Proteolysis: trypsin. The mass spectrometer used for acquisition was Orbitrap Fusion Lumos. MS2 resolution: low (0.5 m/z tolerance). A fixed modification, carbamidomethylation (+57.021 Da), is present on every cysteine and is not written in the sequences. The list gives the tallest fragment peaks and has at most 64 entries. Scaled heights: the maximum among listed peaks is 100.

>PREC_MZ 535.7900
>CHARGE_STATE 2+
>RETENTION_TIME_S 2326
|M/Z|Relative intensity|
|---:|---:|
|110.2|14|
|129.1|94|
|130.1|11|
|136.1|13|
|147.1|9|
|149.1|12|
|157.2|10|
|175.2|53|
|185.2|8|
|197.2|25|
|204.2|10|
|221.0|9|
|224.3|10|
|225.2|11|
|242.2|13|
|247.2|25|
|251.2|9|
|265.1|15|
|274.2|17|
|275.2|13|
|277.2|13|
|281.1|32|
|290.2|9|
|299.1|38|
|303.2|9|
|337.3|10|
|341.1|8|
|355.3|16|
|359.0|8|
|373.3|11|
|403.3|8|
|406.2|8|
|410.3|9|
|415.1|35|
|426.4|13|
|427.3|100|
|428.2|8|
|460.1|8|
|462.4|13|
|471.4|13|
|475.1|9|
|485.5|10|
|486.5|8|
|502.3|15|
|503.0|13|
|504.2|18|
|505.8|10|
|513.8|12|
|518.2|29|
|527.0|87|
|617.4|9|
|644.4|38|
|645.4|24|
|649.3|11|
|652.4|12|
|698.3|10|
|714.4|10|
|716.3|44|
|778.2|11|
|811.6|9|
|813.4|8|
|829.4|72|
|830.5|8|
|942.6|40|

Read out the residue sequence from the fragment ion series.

The precursor appears at m/z 535.7900 with charge 2+; its neutral mass is 1069.565 Da.

y ions in order from the C-terminus, measured from water plus a proton (19.018):
y1 175.2: +156.2 = R
y2 290.2: +115.0 = D
y3 427.3: +137.1 = H
y? 645.4: +218.1 = possibly A + F, or A + M(+15.99), or M + S
y? 716.3: +70.9 = A
y? 829.4: +113.1 = L/I
y? 942.6: +113.2 = L/I
Gap from the last y ion to MH+: 128.0 = K/Q

From the N-terminus, the b series, with one proton (1.007) as its origin:
b2 242.2: +241.2 = possibly K/Q + L/I
b3 355.3: +113.1 = L/I
b4 426.4: +71.1 = A
b? 644.4: +218.0 = possibly A + F, or A + M(+15.99), or M + S
From: last b ion; to: whole peptide (MH+ - H2O); difference: 408.2 = a gap of unknown composition

From these steps alone: (K/Q)LLA[gap 218.0]HDR. Mass does not tell L from I, so L stands for either.

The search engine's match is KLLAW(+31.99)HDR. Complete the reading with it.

218.0 = W(+31.99) (calculated 218.069)
The whole peptide comes to 1069.567 Da, against 1069.565 measured.

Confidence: 90%
Assigned peaks: {"y1": 175.2, "y2": 290.2, "y3": 427.3, "y4": 645.4, "y5": 716.3, "y6": 829.4, "y6^2": 415.1, "y7": 942.6, "b2": 242.2, "b3": 355.3, "b4": 426.4, "b5": 644.4, "y1-H2O": 157.2, "y3-NH3": 410.3, "y5-H2O": 698.3, "y6-H2O^2": 406.2, "b2-H2O": 224.3, "b2-NH3": 225.2, "b3-H2O": 337.3, "precursor-H2O^2": 527.0, "immonium H": 110.2, "y3+i": 428.2, "y6+i": 830.5}